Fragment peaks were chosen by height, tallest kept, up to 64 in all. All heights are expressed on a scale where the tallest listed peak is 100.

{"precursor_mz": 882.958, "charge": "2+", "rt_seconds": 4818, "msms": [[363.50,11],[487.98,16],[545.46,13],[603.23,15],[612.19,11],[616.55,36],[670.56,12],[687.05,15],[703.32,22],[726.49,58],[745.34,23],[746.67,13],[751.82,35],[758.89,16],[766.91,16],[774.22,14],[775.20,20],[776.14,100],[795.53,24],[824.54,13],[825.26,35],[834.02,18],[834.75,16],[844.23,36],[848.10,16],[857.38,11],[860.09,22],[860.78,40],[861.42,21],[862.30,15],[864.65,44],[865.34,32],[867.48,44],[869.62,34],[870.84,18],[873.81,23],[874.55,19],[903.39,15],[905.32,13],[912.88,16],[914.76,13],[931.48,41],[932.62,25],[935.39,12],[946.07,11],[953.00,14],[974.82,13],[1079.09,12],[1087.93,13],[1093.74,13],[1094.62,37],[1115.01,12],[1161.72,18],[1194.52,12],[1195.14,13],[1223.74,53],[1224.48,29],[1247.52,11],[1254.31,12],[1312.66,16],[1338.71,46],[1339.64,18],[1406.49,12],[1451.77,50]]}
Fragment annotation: 616.55 (y5); 745.34 (y6); 860.78 (y7); 931.48 (y8); 1094.62 (y9); 1223.74 (y10); 1338.71 (y11); 1451.77 (y12); 726.49 (y12^2+); 776.14 (y13^2+); 932.62 (y8 M+1); 1339.64 (y11 M+1)
Possible peptides:
- ITVLDEYADEKELAR, 99%
PTMs: none
Elemental formula: C77H125N19O28
Theoretical neutral mass: 1763.8941 Da
Matched intensity: 36%
From protein: Uncharacterized protein (CPZ25_011005, A0A4P9C8S7)
Position in protein: 29-43
Residues whose order the peaks leave open: I1-T2, K11-R15

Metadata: Material from Eubacterium maltosivorans was analysed. Conditions of this sample: material: cells; time: late exponential phase. The proteins had been digested by trypsin. The peptide ions were fragmented by CID; the mass spectrometer was LTQ Orbitrap. Fragment masses are of low resolution, good to about 0.5 m/z.